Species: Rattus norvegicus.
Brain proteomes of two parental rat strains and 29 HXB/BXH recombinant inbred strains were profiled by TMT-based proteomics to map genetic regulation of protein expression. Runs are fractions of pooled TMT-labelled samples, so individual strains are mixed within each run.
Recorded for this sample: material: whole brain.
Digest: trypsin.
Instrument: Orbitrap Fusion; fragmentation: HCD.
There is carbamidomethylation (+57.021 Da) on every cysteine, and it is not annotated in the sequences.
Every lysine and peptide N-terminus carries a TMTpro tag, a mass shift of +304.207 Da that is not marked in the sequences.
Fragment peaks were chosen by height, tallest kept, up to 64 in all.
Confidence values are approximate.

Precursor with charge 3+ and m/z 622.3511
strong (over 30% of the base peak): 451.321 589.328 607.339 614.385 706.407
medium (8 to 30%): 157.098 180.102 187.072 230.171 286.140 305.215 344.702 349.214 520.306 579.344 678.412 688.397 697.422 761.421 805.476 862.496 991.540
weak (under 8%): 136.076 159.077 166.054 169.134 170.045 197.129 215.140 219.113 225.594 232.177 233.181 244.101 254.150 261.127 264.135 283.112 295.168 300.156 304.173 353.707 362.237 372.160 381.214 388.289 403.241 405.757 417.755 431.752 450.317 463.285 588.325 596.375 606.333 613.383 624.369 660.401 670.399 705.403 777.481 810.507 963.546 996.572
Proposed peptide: GTGSVVGELM[Oxidation]YK 99%
Modified residues: oxidation on M10; Calculated mass: 1864.0261 Da; Bonds covered: 11 of 11; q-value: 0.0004; Source protein: Electrogenic aspartate/glutamate antiporter SLC25A12, mitochondrial (Slc25a12, F1LX07); Residues whose order the peaks leave open: none
Fragment annotation:
451.321	y1+
614.385	y2+
761.421	y3+
381.214	y3++
362.237	b1+
463.285	b2+
520.306	b3+
607.339	b4+
706.407	b5+
805.476	b6+
862.496	b7+
991.540	b8+
596.375	y2-H2O+
697.422	y3-CH4SO+
349.214	y3-CH4SO++
810.507	y4-CH4SO+
996.572	y6-CH4SO+
589.328	b4-H2O+
688.397	b5-H2O+
579.344	a4+
678.412	a5+
777.481	a6+
963.546	a8+
157.098	VG internal
159.077	TG internal
187.072	GE internal
261.127	LM[Oxidation] internal
286.140	VGE internal
300.156	GEL internal
136.076	imm. Y
305.215	intact tag